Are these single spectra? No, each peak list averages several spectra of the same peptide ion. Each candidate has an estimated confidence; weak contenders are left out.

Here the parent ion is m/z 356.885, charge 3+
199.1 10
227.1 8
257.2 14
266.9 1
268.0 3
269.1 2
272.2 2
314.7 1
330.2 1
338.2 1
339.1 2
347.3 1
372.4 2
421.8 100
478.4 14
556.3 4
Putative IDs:
1. LLVDDIKPR: very high, 99%
Chemical formula: C48H85N13O14; Monoisotopic mass: 1067.6339 Da; Matched intensity: 91%; Source protein: Dihydroxy-acid dehydratase, mitochondrial (SPAC17G8.06c, Q10318); Organism: Schizosaccharomyces pombe; Order taken from the database: I6-R9
Ion assignments: {"y4^2": 257.2, "y6^2": 372.4, "y7^2": 421.8, "y8^2": 478.4, "b2": 227.1, "b5": 556.3, "a2": 199.1}

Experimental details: Sample organism: Schizosaccharomyces pombe. Fragmentation: CID. Low-resolution MS/MS; allow 0.5 m/z on fragment masses.